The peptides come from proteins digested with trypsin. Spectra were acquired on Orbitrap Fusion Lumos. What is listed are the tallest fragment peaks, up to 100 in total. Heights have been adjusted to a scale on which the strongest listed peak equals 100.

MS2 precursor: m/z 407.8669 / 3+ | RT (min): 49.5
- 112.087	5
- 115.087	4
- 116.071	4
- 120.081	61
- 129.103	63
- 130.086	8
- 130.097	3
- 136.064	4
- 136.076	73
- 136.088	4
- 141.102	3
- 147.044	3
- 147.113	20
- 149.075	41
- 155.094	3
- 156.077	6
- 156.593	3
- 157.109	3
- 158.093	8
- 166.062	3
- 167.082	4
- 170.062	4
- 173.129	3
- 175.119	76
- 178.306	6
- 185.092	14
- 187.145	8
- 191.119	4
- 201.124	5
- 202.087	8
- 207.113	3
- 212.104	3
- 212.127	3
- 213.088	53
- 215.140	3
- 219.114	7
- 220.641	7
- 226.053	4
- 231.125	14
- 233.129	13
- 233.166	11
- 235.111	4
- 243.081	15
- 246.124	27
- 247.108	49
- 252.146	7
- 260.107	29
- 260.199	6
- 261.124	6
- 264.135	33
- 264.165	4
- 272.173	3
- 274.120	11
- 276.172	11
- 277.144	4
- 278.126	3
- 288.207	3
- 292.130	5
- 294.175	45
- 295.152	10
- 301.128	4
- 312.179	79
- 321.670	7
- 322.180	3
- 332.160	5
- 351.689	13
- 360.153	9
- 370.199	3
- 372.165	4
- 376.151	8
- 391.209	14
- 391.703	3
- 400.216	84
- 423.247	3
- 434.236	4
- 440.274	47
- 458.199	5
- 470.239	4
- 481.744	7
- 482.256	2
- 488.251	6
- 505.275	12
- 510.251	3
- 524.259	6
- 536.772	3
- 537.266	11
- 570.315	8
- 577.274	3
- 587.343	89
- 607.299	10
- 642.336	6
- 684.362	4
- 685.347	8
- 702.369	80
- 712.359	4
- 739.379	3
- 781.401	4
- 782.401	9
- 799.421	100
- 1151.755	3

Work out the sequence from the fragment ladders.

In neutral form, the 3+ precursor at m/z 407.8669 has a mass of 1220.579 Da.

y ions read from the C-terminal end; the starting point is water plus a proton (19.018):
y1 175.119: +156.101 = R
y2 312.179: +137.060 = H
y3 440.274: +128.095 = K
y4 587.343: +147.069 = F
y5 702.369: +115.026 = D
y6 799.421: +97.052 = P
Step from the final y ion to the whole peptide (MH+): 422.17 = residues left unassigned

Partial sequence: <gap 422.17>PDFKHR.

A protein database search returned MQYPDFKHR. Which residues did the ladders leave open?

The gap of 422.17 is MQY, calculated 422.162.
Total: 1220.576 Da calculated, 1220.579 Da from the precursor.

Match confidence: 99%
Ion assignments: imm. R-NH3 (112.087), imm. F (120.081), imm. Y (136.076), y2++ (156.593), y1-H2O+ (157.109), y1-NH3+ (158.093), y1+ (175.119), internal PD-CO (185.092), y3-NH3++ (212.127), internal PD (213.088), y3++ (220.641), internal YP-CO (233.129), b2-NH3+ (243.081), b2+ (260.107), internal YP (261.124), internal QY-CO (264.135), internal FK (276.172), internal QY (292.130), y4++ (294.175), y2-NH3+ (295.152), y2+ (312.179), y5++ (351.689), internal YPD (376.151), y6-H2O++ (391.209), y6-NH3++ (391.703), y6++ (400.216), y3-NH3+ (423.247), y3+ (440.274), y7++ (481.744), internal PDFK (488.251), y8-H2O++ (536.772), y8-NH3++ (537.266), y4-NH3+ (570.315), y4+ (587.343), y5-H2O+ (684.362), y5-NH3+ (685.347), y5+ (702.369), y6-NH3+ (782.401), y6+ (799.421)